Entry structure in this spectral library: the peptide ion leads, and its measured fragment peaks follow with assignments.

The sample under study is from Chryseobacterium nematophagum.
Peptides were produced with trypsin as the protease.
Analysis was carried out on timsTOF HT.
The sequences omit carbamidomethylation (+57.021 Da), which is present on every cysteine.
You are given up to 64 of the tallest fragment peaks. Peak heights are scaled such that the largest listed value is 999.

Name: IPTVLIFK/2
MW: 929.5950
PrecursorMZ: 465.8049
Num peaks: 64
280.160 16
293.130 15
294.183 64 y2
296.195 39
298.173 51
311.149 14
315.668 15
316.200 18
324.648 16
345.165 29
377.232 16
383.265 16 a4
387.233 15
391.242 19
399.297 20
400.266 14
407.262 47 y3
409.750 16
410.256 146
411.267 32 b4
422.268 21
427.295 32 int(TVLI)
430.867 17
455.256 17
461.248 19
472.289 67
480.317 16
489.298 15
492.265 37
496.347 63 a5
506.339 23 b5-H2O
507.329 17
517.789 24
520.349 114 y4
524.336 37
524.346 90 b5
546.324 16
558.324 39
572.349 19
574.350 21
574.362 16
609.429 17
619.410 65
619.418 181 y5
619.431 97
624.325 22
643.421 20
656.399 33
656.413 28
657.414 34
678.363 24
710.377 14
720.464 552 y6
720.486 30
720.500 17
730.451 60
799.511 43 y7-H2O
816.448 53
817.479 33
817.522 999 y7
818.470 21
818.547 17
842.389 16
843.509 14
Confidence: very high

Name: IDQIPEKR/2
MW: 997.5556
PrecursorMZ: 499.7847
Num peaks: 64
214.155 15
251.102 21
303.211 77 y2
323.168 19
357.175 148 b3
358.188 16
369.684 18
377.215 19 y6-NH3²⁺
377.715 24
380.214 19
383.729 15
386.231 19
412.718 28
413.554 21
425.724 18
443.252 42 y7²⁺
443.585 17
477.727 18
487.587 16
496.241 16
502.249 16
507.269 22
512.282 51 y4-NH3
525.600 17
526.317 34
529.309 999 y4
531.304 24
538.253 16
540.778 18
563.282 17
567.254 20
576.781 16
589.273 70
596.339 17
610.354 25
617.270 46
618.254 21
619.276 22
624.386 15 y5-H2O
625.368 21 y5-NH3
641.302 36
642.324 19
642.398 155 y5
643.393 69
646.350 39
653.370 91
730.353 80
743.408 29
753.417 27
753.432 77 y6-NH3
757.371 17
760.422 16
766.460 16
770.451 251 y6
774.428 18
775.391 23
867.426 18
868.448 44 y7-NH3
869.469 35
885.479 310 y7
885.482 89
896.459 32
971.490 18
998.498 56
Confidence: very high

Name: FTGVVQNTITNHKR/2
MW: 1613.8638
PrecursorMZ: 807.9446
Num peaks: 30
288.135 14 b3-H2O
357.215 13 int(TGVV)
377.218 29 a4
405.215 36 b4
440.269 12 y3
476.290 17
554.314 21 y4
655.367 50 y5
734.907 30
768.440 13
768.450 21 y6
798.927 51 p-H2O²⁺
802.419 12
869.494 31 y7
983.540 57 y8
1094.561 13 y9-NH3
1111.596 117 y9
1210.668 99 y10
1210.680 26
1211.656 17
1349.735 15 y12-NH3
1366.758 80 y12
1450.789 12 y13-NH3
1467.810 45 y13
1570.854 10
1578.822 26
1596.851 128
1614.873 999 p
1617.800 48
1618.887 23
Confidence: very high